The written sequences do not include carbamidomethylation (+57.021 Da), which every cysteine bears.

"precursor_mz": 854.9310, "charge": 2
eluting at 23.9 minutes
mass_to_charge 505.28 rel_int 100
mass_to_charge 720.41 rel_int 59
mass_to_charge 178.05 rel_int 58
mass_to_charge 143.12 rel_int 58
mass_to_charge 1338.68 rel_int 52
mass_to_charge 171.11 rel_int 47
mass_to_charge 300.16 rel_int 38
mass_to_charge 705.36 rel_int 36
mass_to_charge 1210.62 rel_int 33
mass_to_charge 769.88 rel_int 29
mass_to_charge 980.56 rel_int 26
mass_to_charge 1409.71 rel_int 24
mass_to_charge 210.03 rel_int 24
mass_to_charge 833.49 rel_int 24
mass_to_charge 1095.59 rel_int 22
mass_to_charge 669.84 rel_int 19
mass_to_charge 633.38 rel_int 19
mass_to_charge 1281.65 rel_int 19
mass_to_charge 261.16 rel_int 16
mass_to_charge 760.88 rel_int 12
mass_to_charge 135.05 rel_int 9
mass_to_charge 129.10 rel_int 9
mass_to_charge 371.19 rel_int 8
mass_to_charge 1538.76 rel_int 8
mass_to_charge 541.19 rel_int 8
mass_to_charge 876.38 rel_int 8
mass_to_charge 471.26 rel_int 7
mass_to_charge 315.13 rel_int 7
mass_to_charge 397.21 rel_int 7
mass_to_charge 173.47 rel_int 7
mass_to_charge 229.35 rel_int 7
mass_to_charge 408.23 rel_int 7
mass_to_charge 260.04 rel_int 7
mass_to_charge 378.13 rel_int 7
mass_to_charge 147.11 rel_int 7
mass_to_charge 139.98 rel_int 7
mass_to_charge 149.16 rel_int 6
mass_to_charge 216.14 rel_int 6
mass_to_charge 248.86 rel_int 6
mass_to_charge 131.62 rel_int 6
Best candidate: GIEAGADDFISKPFNK, almost certain, 99%
Mods: none
Molecular formula: C77H117N19O25
Cleavages seen: 14 of 15
Source protein: Response regulatory domain-containing protein (KsCSTR_03160, Q1PXZ7)
Location: 93-108
Ions assigned: 129.10 y1-H2O | 143.12 a2 | 147.11 y1 | 171.11 b2 | 216.14 internal SK | 261.16 y2 | 300.16 b3 | 315.13 internal AGAD | 371.19 b4 | 378.13 internal DDF | 408.23 y3 | 505.28 y4 | 633.38 y5 | 669.84 y12++ | 705.36 y13++ | 720.41 y6 | 760.88 y14-H2O++ | 769.88 y14++ | 833.49 y7 | 876.38 b9 | 980.56 y8 | 1095.59 y9 | 1210.62 y10 | 1281.65 y11 | 1338.68 y12 | 1409.71 y13 | 1538.76 y14

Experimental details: The biological material was derived from Candidatus Kuenenia stuttgartensis. Protease: trypsin. The peptide ions were fragmented by HCD; the mass spectrometer was Orbitrap Fusion.